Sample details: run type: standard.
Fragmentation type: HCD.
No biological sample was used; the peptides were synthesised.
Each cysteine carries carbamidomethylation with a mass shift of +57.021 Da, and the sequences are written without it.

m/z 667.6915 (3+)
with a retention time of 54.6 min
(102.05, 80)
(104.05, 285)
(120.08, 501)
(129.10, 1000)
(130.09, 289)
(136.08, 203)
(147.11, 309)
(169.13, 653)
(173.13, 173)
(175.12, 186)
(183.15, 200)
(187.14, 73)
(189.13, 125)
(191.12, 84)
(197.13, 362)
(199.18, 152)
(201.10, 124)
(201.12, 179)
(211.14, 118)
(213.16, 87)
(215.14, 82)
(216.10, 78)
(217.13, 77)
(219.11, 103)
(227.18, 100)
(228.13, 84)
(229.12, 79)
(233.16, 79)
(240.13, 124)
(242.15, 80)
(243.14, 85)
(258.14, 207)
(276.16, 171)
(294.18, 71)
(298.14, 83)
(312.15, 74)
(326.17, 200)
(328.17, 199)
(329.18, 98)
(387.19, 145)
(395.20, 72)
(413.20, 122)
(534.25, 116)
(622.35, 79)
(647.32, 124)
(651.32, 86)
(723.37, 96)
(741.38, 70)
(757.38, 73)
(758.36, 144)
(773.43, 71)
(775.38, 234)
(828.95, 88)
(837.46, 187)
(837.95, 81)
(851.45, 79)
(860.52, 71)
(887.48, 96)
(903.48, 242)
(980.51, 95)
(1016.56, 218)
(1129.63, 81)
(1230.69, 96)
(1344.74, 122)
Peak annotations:
147.11 y1 +K
276.16 y2 +E
534.25 y4 +EE
647.32 y5 +L
775.38 y6 +Q
903.48 y7 +K
1016.56 y8 +L
1129.63 y9 +L
1230.69 y10 +T
1344.74 y11 +N
837.46 y14++ +ESL
328.17 b3 +MPV
129.10 y1-H2O
130.09 y1-NH3
258.14 y2-H2O
387.19 y3-H2O
757.38 y6-H2O
758.36 y6-NH3
828.95 y14-NH3++
201.10 a2
326.17 internal-PVE
329.18 internal-LNT
413.20 internal-PVES
102.05 immonium E
104.05 immonium M
ID: MPVESLNTLLKQLEEEK [0.99]
Mods: none | Error: +1.3 ppm | Cleavages seen: 11 of 16 | Neutral mass: 2000.053 Da